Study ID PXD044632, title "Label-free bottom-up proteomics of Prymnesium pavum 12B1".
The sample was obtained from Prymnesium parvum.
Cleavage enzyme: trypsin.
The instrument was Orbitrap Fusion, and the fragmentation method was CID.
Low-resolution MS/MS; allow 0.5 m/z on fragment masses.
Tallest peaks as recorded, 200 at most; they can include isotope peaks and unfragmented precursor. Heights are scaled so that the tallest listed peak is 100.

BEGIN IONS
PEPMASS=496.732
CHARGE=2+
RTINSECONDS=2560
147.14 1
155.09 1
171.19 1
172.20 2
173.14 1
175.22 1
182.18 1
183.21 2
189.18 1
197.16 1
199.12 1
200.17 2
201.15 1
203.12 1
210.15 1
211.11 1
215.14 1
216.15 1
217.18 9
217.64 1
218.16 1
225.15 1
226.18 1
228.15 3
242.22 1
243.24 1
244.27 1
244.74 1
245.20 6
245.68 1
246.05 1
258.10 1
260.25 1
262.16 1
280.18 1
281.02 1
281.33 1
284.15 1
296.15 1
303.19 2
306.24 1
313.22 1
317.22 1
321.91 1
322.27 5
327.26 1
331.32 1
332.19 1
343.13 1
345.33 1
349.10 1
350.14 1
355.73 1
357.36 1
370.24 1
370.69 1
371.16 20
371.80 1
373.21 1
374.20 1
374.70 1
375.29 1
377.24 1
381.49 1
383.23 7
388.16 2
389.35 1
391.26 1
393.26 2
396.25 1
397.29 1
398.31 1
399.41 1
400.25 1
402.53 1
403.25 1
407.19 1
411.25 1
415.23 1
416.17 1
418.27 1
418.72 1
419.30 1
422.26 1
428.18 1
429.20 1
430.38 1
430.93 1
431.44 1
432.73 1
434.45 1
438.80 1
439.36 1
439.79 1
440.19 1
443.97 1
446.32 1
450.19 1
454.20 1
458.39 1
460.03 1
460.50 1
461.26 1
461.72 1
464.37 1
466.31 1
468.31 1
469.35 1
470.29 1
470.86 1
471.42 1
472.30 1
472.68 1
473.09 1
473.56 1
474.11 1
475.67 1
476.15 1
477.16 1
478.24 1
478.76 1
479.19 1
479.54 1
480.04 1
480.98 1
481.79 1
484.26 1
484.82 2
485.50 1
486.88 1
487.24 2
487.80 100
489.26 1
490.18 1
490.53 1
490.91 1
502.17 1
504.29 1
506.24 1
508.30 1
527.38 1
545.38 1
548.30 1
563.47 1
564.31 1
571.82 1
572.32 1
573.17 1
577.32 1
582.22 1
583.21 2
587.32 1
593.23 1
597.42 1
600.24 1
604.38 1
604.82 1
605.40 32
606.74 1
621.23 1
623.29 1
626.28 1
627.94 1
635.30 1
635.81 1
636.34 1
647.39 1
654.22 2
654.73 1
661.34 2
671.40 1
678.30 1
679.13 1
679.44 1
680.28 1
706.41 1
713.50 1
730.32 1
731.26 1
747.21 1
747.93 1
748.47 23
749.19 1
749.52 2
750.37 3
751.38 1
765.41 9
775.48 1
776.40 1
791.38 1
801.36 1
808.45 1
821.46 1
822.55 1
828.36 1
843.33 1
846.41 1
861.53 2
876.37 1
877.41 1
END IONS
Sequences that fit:
1. QVC(+57.02)PDAFR (prob. 99%)
PTMs: carbamidomethylation on C3
Chemical formula: C42H65N13O13S
Calculated mass: 991.4546 Da
Matched intensity: 67%
Backbone bonds with an ion: 4 of 7
Protein match: 60S ribosomal protein L13a (AB1Y20_004092, A0AB34J6X0)
Location: 117-124
Organism: Prymnesium parvum
Ions assigned:
- y2, 322.27
- y3, 393.26
- y5, 605.40
- y6, 765.41
- y6^2, 383.23
- b2, 228.15
- y6-17, 748.47
- b3-17, 371.16
- b6-17, 654.22
- a2, 200.17
- p-18^2, 487.80